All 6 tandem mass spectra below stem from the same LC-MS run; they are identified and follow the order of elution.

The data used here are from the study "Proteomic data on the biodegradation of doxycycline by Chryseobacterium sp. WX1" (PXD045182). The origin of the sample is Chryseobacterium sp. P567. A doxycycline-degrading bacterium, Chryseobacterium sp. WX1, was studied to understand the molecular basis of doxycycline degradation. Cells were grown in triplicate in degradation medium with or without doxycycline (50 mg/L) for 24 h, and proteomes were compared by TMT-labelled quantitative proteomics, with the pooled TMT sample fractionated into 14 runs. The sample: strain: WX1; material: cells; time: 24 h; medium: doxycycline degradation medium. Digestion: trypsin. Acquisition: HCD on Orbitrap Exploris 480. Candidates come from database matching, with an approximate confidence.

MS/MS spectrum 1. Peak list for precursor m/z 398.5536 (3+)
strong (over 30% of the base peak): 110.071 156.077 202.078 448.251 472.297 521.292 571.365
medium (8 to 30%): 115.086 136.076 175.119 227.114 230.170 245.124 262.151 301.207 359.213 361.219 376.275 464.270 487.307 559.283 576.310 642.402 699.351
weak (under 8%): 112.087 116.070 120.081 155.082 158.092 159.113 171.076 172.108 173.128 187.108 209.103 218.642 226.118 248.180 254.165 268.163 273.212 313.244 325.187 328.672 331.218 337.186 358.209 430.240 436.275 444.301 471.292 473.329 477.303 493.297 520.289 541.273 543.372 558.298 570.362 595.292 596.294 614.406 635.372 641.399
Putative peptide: [+229.1629]-AYGPQSVSR
Assignment confidence: very strong
Mass error: -1.1 ppm; Share of listed intensity explained: 47%; Measured neutral mass: 1192.639 Da; Stretches of unproven order: none
Marked peaks:
mz,ion
521.292,b3+
448.251,y4+
464.270,b2+
559.283,y5-NH3+
230.170,whole tag
301.207,b1+
175.119,y1+
576.310,y5+
245.124,y2-NH3+
136.076,Imm-Y
262.151,y2+
361.219,y3+
273.212,a1+
436.275,a2+
493.297,a3+
158.092,y1-NH3+
159.113,internal SV-CO
558.298,y5-H2O+
328.672,y6-NH3++
226.118,internal PQ
112.087,Imm-R-NH3
155.082,internal GP
430.240,y4-H2O+
187.108,internal SV
337.186,y6++
172.108,y3-H2O++

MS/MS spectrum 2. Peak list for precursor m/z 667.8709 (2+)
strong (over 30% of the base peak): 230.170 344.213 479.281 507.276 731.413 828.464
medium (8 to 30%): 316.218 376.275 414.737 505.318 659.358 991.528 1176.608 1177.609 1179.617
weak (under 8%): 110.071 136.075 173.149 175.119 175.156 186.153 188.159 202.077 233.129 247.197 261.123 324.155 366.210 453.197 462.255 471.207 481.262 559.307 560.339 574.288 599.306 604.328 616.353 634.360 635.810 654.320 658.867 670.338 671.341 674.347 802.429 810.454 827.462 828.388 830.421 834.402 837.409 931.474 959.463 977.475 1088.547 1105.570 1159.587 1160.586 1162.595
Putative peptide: [+229.1629]-NYPPEEK[+229.1629]
Assignment confidence: strong
Mass error: -0.8 ppm; Share of listed intensity explained: 78%; Measured neutral mass: 1333.727 Da; Stretches of unproven order: none
Marked peaks:
mz,ion
828.464,y5+
344.213,b1+
507.276,b2+
479.281,a2+
230.170,whole tag
731.413,y4+
659.358,parent-NH3++
376.275,y1+
991.528,y6+
414.737,y5++
505.318,y2+
316.218,a1+
634.360,y3+
604.328,b3+
959.463,b6+
830.421,b5+
366.210,y4++
658.867,parent-H2O++
810.454,y5-H2O+
453.197,internal PPEE
233.129,internal YP-CO
136.075,Imm-Y
802.429,a5+
616.353,y3-H2O+
324.155,internal PPE
261.123,internal YP
931.474,a6+

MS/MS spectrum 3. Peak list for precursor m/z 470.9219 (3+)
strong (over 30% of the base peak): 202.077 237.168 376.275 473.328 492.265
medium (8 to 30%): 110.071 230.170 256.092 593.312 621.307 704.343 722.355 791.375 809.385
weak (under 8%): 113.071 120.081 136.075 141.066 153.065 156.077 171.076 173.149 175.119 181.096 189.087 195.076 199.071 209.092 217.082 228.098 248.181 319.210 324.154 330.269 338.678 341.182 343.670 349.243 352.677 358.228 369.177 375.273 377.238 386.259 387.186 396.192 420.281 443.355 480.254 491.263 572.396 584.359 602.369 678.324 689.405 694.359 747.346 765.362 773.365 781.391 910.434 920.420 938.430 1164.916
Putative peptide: [+229.1629]-FDETSEPK[+229.1629]
Assignment confidence: strong
Mass error: -0.4 ppm; Share of listed intensity explained: 74%; Measured neutral mass: 1409.744 Da; Stretches of unproven order: none
Marked peaks:
mz,ion
473.328,y2+
376.275,y1+
237.168,y2++
492.265,b2+
621.307,b3+
230.170,whole tag
791.375,b5-H2O+
722.355,b4+
704.343,b4-H2O+
809.385,b5+
593.312,a3+
199.071,internal SE-H2O
377.238,b1+
781.391,a5+
694.359,a4+
217.082,internal SE
584.359,y3-H2O+
910.434,a6+
171.076,internal TS-H2O
938.430,b6+
120.081,Imm-F
689.405,y4+
189.087,internal TS
602.369,y3+
349.243,a1+
920.420,b6-H2O+

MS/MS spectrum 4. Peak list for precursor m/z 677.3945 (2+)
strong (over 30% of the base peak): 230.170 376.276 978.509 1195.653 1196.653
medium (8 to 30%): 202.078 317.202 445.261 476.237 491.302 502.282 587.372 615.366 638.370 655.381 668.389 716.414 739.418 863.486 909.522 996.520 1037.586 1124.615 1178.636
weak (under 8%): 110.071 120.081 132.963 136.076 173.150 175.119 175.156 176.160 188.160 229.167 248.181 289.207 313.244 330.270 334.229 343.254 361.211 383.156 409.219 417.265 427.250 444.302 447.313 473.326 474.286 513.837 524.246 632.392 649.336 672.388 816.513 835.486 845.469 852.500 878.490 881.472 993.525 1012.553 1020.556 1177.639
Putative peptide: [+229.1629]-SQGLTFDK[+229.1629]
Assignment confidence: very strong
Mass error: +2.9 ppm; Share of listed intensity explained: 60%; Measured neutral mass: 1352.774 Da; Stretches of unproven order: none
Marked peaks:
mz,ion
230.170,whole tag
376.276,y1+
978.509,b7+
739.418,y4+
909.522,y6+
615.366,b4+
317.202,b1+
668.389,parent-H2O++
716.414,b5+
445.261,b2+
502.282,b3+
491.302,y2+
587.372,a4+
638.370,y3+
1037.586,y7+
863.486,b6+
417.265,a2+
289.207,a1+
852.500,y5+
1020.556,y7-NH3+
474.286,a3+
427.250,b2-H2O+
361.211,y4-H2O++
835.486,a6+
120.081,Imm-F
845.469,b6-H2O+

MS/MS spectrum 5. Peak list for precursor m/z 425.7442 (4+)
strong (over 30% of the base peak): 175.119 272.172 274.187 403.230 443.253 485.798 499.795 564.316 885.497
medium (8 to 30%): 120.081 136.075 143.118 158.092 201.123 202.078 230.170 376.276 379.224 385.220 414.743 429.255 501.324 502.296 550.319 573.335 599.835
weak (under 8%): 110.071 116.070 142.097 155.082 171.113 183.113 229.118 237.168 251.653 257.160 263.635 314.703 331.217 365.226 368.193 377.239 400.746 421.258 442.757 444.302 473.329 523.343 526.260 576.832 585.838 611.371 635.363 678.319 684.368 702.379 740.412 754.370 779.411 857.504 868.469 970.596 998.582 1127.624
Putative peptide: [+229.1629]-RIEEAGLEAVEVR
Assignment confidence: very strong
Mass error: +0.6 ppm; Share of listed intensity explained: 66%; Measured neutral mass: 1698.948 Da; Stretches of unproven order: R1-E3
Marked peaks:
mz,ion
443.253,b6++
564.316,b8++
403.230,y3+
499.795,b7++
274.187,y2+
175.119,y1+
885.497,b6+
573.335,y5+
502.296,y4+
599.835,b9++
379.224,b4++
143.118,internal GL-CO
158.092,y1-NH3+
230.170,whole tag
414.743,b5++
385.220,y3-H2O+
201.123,internal VE-CO
229.118,internal VE
171.113,internal GL
257.160,y2-NH3+
314.703,b3++
684.368,y6-H2O+
868.469,b6-NH3+
702.379,y6+
998.582,b7+
251.653,y4++
857.504,a6+
1127.624,b8+
740.412,b4-NH3+
611.371,b3-NH3+

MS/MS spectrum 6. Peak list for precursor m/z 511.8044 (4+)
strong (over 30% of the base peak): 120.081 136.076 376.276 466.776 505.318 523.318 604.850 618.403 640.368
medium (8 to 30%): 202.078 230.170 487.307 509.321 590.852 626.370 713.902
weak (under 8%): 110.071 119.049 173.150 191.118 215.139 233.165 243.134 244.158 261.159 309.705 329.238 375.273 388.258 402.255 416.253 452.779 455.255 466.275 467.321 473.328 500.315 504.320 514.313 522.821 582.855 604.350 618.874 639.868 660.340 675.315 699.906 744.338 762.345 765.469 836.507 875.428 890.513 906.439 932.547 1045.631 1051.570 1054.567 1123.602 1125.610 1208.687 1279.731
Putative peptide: [+229.1629]-SK[+229.1629]EEIYAFIEK[+229.1629]
Assignment confidence: very strong
Mass error: +1.2 ppm; Share of listed intensity explained: 84%; Measured neutral mass: 2043.188 Da; Stretches of unproven order: S1-E3
Marked peaks:
mz,ion
640.368,b7++
120.081,Imm-F
604.850,b6++
505.318,y2+
523.318,b5++
466.776,b4++
376.276,y1+
136.076,Imm-Y
618.403,y3+
713.902,b8++
230.170,whole tag
487.307,y2-H2O+
233.165,internal FI-CO
765.469,y4+
402.255,b3++
244.158,y2-H2O++
1045.631,b5+
932.547,b4+
215.139,internal EI-CO
309.705,y3++
514.313,b5-H2O++
1279.731,b7+
1208.687,b6+
836.507,y5+
243.134,internal EI
261.159,internal FI